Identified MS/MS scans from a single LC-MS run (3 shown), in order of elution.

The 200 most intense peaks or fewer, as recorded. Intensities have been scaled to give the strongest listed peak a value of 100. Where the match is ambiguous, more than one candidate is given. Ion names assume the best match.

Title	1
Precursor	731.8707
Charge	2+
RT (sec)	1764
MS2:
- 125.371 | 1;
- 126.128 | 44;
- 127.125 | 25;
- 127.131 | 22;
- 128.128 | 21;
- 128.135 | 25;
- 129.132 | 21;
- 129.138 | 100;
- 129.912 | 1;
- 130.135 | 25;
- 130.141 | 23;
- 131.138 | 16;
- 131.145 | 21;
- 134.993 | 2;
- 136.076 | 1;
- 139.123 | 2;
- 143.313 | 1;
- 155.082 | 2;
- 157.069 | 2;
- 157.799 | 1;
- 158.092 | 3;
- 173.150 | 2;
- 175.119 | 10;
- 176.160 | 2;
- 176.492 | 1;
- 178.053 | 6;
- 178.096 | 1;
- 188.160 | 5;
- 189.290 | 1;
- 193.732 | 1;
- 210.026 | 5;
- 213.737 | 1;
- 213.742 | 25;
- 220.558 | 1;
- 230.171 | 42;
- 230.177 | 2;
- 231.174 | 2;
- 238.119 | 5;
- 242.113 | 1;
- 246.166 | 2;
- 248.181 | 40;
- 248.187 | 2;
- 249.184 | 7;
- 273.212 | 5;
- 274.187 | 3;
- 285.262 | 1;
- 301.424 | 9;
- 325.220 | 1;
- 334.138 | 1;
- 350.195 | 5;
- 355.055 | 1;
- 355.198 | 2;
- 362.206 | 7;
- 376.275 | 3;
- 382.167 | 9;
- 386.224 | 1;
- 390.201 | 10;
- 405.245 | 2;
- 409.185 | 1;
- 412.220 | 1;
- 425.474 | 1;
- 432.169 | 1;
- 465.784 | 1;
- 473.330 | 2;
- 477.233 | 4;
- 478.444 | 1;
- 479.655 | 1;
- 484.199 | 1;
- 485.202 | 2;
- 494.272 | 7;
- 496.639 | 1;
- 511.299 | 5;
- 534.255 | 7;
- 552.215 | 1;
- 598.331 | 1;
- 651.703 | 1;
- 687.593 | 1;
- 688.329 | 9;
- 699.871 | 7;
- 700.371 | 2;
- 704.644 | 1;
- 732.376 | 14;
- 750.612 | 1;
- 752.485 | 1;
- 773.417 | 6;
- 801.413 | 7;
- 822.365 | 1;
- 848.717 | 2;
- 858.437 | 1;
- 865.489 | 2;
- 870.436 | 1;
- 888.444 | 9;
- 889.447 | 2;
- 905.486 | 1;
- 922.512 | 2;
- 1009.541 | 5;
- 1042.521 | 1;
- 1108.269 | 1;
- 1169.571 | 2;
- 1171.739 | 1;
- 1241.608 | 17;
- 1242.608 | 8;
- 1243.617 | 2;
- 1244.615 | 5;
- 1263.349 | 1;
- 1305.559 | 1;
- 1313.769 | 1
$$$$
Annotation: 175.119: y1 | 274.187: y2 | 390.201: b1 | 477.233: b2 | 534.255: b3 | 688.329: b5 | 801.413: b6 | 888.444: b7 | 1042.521: b9 | 158.092: y1-NH3 | 511.299: y5-CH4SO | 598.331: y6-CH4SO | 865.489: y9-CH4SO | 922.512: y10-CH4SO | 1009.541: y11-CH4SO | 870.436: b7-H2O | 362.206: a1 | 773.417: a6 | 699.871: precursor-CH4SO 2+ | 230.171: whole tag | 126.128: reporter | 127.125: reporter | 127.131: reporter | 128.128: reporter | 128.135: reporter | 129.132: reporter | 129.138: reporter | 130.135: reporter | 130.141: reporter | 131.138: reporter | 131.145: reporter | 231.174: whole tag M+1 | 700.371: precursor-CH4SO 2+ M+1 | 889.447: b7 M+1
Ranking:
#1 [TMT6plex]-C[Carbamidomethyl]SGPGLSPGM[Oxidation]VR: 0.99
Formula: C57[13C]4H104N17[15N]O19S2
Monoisotopic mass: 1461.7271 Da
Intensity explained: 66%
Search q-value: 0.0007
Protein match: Filamin-A (Flna, Q8BTM8)

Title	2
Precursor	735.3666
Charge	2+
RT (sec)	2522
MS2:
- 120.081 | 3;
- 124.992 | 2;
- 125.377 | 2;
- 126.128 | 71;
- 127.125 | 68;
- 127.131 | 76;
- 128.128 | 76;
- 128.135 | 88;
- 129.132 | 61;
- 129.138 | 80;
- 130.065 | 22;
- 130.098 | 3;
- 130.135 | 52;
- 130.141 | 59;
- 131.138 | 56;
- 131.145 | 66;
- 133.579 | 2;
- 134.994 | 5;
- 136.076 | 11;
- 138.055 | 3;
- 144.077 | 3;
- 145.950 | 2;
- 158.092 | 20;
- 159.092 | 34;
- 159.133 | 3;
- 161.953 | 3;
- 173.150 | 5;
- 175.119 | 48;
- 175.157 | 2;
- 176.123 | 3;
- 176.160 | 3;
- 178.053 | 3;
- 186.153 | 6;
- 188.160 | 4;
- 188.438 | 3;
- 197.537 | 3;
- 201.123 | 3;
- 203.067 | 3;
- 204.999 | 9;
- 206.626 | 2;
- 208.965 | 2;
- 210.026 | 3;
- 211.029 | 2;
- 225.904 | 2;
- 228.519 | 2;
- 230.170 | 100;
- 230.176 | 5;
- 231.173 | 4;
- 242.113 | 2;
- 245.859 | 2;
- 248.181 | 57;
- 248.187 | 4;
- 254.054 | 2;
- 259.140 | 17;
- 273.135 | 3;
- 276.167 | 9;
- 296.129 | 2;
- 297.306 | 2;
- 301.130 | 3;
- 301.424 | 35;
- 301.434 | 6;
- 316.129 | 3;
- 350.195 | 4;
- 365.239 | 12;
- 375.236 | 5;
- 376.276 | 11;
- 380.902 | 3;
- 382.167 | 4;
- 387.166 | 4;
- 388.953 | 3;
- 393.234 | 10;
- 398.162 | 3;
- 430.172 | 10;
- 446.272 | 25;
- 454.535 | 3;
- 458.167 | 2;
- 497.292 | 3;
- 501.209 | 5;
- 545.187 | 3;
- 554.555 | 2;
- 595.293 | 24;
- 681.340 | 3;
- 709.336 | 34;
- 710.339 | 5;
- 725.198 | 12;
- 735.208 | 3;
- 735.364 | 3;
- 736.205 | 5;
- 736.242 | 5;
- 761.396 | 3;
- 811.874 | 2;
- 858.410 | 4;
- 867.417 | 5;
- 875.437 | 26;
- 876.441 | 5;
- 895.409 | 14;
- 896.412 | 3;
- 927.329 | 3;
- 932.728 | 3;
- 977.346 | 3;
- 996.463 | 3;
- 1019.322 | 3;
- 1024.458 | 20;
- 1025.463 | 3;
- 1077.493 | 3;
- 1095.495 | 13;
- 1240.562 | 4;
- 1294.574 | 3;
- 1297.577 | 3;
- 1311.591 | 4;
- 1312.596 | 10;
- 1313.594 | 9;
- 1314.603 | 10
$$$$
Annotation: 175.119: y1 | 276.167: y2 | 375.236: y3 | 446.272: y4 | 761.396: y6 | 875.437: y7 | 1077.493: y9 | 393.234: b1 | 595.293: b3 | 709.336: b4 | 895.409: b5 | 1024.458: b6 | 1095.495: b7 | 158.092: y1-NH3 | 259.140: y2-NH3 | 858.410: y7-NH3 | 365.239: a1 | 681.340: a4 | 867.417: a5 | 996.463: a6 | 735.364: precursor 2+ | 201.123: internal-VT | 203.067: internal-SD | 273.135: internal-NW-CO | 301.130: internal-NW | 316.129: internal-WE | 387.166: internal-WEA | 430.172: internal-NWE | 501.209: internal-NWEA | 136.076: imm. Y | 159.092: imm. W | 230.170: whole tag | 126.128: reporter | 127.125: reporter | 127.131: reporter | 128.128: reporter | 128.135: reporter | 129.132: reporter | 129.138: reporter | 130.135: reporter | 130.141: reporter | 131.138: reporter | 131.145: reporter | 176.123: y1 M+1 | 231.173: whole tag M+1 | 710.339: b4 M+1 | 876.441: y7 M+1 | 896.412: b5 M+1 | 1025.463: b6 M+1
Ranking:
#1 [TMT6plex]-YSDNWEAVTR: 0.99
Formula: C62[13C]4H97N16[15N]O21
Monoisotopic mass: 1468.7149 Da
Intensity explained: 79%
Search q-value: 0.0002
Protein match: Cation-independent mannose-6-phosphate receptor (Igf2r, Q07113)

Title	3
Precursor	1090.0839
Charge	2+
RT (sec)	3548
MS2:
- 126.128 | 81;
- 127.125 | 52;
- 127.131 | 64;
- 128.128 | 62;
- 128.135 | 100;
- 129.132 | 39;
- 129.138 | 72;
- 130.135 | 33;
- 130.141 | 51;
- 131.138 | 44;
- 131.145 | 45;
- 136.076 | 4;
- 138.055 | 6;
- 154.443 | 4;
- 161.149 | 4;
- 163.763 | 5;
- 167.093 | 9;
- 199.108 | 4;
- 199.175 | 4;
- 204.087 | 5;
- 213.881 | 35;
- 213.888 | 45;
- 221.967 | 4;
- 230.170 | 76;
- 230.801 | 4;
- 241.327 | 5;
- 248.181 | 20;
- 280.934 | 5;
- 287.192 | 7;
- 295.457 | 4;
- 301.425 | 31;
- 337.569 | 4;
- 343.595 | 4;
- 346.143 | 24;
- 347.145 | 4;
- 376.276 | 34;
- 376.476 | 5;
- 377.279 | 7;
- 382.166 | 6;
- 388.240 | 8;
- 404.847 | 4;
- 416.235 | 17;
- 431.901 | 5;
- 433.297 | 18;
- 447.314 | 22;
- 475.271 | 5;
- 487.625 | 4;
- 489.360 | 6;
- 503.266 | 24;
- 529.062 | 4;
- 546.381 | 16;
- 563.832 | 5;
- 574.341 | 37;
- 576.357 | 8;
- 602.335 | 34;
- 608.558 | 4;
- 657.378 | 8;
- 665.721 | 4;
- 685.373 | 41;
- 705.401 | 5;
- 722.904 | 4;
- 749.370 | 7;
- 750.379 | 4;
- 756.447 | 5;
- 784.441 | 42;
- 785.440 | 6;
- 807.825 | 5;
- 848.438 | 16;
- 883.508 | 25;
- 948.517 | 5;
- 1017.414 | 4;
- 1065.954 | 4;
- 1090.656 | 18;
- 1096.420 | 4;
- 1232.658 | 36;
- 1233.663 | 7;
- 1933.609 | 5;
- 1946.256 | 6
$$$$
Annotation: 376.276: y1 | 447.314: y2 | 576.357: y3 | 705.401: y4 | 1232.658: y9 | 287.192: b1 | 416.235: b2 | 503.266: b3 | 602.335: b4 | 749.370: b5 | 848.438: b6 | 685.373: b5-CH4SO | 784.441: b6-CH4SO | 883.508: b7-CH4SO | 388.240: a2 | 475.271: a3 | 574.341: a4 | 230.170: whole tag | 126.128: reporter | 127.125: reporter | 127.131: reporter | 128.128: reporter | 128.135: reporter | 129.132: reporter | 129.138: reporter | 130.135: reporter | 130.141: reporter | 131.138: reporter | 131.145: reporter | 377.279: y1 M+1 | 750.379: b5 M+1 | 785.440: b6-CH4SO M+1 | 1233.663: y9 M+1
Ranking:
#1 [TMT6plex]-GESVM[Oxidation]VVPTLSEEEAK[TMT6plex]: 0.99
Formula: C88[13C]8H161N19[15N]2O33S
Monoisotopic mass: 2178.1495 Da
Intensity explained: 74%
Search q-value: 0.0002
Protein match: Peroxiredoxin-6 (Prdx6, O08709)

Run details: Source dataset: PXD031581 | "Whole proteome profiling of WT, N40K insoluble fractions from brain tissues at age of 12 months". The origin of the sample is Mus musculus. Recorded for this sample: run type: fraction series; material: hippocampus; time: 12 months of age; extract: RIPA-insoluble fraction (8 M urea, 2% SDS); tmt mix: wild type and N40K transgenic; fraction: 35. Proteins were digested with trypsin. Fragment spectra were generated by HCD and measured on Q Exactive HF.